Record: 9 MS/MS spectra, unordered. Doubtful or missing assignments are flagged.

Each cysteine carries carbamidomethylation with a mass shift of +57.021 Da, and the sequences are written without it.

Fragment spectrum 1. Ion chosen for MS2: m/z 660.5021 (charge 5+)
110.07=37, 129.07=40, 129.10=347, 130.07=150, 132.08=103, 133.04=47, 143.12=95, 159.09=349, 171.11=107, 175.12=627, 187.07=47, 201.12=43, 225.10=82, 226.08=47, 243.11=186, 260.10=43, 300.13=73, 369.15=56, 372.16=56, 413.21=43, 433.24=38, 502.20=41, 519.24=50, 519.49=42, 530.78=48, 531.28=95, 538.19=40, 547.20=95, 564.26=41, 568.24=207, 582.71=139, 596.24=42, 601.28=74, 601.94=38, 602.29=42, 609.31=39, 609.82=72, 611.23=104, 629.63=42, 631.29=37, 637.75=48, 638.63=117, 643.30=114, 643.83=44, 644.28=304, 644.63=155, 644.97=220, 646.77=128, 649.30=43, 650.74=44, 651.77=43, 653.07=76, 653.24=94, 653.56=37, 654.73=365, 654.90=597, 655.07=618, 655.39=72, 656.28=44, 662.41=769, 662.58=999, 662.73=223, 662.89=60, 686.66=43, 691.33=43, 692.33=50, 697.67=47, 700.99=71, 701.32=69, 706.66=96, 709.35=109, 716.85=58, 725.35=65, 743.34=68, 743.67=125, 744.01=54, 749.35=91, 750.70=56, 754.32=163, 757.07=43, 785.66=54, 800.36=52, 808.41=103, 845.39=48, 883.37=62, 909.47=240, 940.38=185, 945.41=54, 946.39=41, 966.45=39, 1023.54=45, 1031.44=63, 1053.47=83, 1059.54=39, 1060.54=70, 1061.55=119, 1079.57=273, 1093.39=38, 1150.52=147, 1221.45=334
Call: EVKPASTRPCADHPCPQWQLGEWSSCSK
Assignment confidence: 90%
Modifications: only the fixed ones | Intensity explained: 19% | Protein's organism: Homo sapiens
Matched peaks:
H immonium: 110.07
y1-H2O: 129.10
C(cam) immonium: 133.04
W immonium: 159.09
a2: 201.12
y6-NH3++: 369.15
y5: 568.24
b16+++: 601.94
b17+++: 644.63
b17+++ isotope: 644.97
b18+++: 706.66
b13-NH3++: 716.85
b13++: 725.35
b19+++: 749.35
y6: 754.32
b15-NH3++: 845.39
y7: 883.37
y8: 940.38
b17++: 966.45
y9: 1053.47

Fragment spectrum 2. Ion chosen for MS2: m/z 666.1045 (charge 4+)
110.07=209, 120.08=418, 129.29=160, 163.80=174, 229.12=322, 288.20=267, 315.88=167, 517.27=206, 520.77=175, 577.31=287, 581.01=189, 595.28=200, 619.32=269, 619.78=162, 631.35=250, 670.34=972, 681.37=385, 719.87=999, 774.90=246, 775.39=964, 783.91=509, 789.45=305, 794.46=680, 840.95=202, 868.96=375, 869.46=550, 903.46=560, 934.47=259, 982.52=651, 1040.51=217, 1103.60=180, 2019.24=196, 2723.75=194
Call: M[+15.9949]HILLGLMGLQVGELHGNLSQTQR
Assignment confidence: 90%
Modifications: oxidation on M1 | Intensity explained: 70% | Protein's organism: Homo sapiens
Matched peaks:
H immonium: 110.07
y9++: 520.77
y10++: 577.31
y5: 619.32
y12++: 670.34
b6: 681.37
y13++: 719.87
y14-H2O++: 774.90
y14-NH3++: 775.39
y14++: 783.91
b7: 794.46
y16++: 868.96
y16++ isotope: 869.46
y8: 903.46
y17++: 934.47
b9: 982.52
y9: 1040.51

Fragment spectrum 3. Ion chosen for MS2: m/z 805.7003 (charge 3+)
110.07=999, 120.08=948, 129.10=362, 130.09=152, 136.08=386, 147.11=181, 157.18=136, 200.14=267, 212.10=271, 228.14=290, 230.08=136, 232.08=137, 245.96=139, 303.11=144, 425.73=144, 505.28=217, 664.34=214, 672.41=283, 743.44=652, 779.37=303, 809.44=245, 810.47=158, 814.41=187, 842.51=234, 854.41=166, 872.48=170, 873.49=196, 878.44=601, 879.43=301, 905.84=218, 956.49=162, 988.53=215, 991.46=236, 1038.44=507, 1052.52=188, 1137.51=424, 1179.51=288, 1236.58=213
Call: ACAIFCVDEIVVFDEEGQDAK
Assignment confidence: 90%
Modifications: only the fixed ones | Intensity explained: 30% | Protein's organism: Homo sapiens
Matched peaks:
F immonium: 120.08
y1-H2O: 129.10
y1-NH3: 130.09
y1: 147.11
y2-H2O: 200.14
b2: 232.08
b3: 303.11
y9: 1038.44
y10: 1137.51
y11: 1236.58

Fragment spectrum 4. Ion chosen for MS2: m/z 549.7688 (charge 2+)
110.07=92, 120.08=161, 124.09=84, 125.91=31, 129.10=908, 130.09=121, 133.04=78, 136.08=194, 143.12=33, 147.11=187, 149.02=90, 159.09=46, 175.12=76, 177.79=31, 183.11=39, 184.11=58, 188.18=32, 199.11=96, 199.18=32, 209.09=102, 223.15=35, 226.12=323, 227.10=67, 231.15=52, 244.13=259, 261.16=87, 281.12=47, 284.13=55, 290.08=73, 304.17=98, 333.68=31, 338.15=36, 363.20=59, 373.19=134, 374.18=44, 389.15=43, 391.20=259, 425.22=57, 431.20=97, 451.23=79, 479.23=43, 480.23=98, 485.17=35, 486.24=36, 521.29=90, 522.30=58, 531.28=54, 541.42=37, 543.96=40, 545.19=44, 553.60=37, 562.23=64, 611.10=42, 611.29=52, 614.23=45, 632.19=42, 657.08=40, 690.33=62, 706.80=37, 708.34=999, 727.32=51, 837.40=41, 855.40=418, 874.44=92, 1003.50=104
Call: DKFPGEFMK
Assignment confidence: 85%
Modifications: none | Intensity explained: 60% | Protein's organism: Homo sapiens
Matched peaks:
F immonium: 120.08
y1-H2O: 129.10
y1-NH3: 130.09
y1: 147.11
b2-H2O: 226.12
b2-NH3: 227.10
b2: 244.13
internal PGE: 284.13
a3: 363.20
b3-H2O: 373.19
b3-NH3: 374.18
b3: 391.20
y3: 425.22
internal PGEFM: 562.23
y5: 611.29
y6-H2O: 690.33
y6: 708.34
y7-H2O: 837.40
y7: 855.40

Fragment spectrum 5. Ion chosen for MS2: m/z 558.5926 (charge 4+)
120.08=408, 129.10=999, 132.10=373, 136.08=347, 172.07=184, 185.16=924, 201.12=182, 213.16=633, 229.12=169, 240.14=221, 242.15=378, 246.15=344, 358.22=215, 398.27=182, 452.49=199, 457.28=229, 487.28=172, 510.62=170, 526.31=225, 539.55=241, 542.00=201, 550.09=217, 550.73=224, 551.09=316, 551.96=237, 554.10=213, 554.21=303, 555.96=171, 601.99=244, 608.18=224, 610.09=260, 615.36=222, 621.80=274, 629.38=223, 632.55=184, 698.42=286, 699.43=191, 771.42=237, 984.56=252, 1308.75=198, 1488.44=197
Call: no peptide assigned

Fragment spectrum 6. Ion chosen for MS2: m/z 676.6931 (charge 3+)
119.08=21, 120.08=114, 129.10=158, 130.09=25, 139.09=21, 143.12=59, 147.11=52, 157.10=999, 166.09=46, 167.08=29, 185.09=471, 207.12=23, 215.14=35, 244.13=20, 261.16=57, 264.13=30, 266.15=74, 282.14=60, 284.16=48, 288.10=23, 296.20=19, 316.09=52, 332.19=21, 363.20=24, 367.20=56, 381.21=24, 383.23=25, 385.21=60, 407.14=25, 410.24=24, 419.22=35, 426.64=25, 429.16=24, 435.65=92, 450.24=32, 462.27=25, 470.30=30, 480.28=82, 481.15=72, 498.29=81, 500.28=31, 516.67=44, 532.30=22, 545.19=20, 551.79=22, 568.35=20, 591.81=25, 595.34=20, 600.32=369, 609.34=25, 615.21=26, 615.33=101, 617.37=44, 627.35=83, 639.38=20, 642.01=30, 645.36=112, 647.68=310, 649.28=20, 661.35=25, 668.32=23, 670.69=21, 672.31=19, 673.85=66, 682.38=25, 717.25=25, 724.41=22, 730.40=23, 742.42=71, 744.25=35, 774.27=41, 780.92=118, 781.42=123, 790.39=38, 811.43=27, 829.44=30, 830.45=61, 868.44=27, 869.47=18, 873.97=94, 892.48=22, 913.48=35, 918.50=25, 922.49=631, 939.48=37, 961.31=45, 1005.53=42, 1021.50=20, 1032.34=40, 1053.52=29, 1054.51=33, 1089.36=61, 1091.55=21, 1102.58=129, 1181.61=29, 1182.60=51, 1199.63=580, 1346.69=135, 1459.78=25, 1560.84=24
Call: none found

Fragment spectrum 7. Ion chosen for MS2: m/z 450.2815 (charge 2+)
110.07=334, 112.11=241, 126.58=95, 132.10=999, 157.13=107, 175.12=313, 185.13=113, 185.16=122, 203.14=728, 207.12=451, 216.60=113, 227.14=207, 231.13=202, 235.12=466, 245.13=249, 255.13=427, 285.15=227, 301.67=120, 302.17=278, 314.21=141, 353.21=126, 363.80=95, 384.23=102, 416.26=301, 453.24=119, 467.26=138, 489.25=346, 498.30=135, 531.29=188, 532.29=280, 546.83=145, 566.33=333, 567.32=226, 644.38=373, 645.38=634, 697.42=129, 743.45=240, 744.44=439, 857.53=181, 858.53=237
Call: no confident match

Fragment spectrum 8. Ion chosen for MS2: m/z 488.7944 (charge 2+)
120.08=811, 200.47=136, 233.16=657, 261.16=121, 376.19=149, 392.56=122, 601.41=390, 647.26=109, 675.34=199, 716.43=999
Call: none found

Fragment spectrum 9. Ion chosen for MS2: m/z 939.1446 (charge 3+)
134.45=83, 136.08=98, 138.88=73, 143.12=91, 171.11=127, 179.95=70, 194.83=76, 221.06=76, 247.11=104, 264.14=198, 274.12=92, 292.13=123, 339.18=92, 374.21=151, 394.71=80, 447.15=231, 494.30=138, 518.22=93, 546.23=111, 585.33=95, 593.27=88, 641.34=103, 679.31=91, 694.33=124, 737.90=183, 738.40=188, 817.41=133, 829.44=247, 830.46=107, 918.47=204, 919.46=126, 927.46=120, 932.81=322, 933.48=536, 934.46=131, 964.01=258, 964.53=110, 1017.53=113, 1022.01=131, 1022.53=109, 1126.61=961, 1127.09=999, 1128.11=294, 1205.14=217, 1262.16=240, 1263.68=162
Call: none found

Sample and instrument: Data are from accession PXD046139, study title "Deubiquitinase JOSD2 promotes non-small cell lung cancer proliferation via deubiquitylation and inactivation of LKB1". Derived from Homo sapiens. Recorded for this sample: material: cell lysate affinity pull-down. Digest: trypsin. Fragmentation: HCD; instrument: Q Exactive Plus.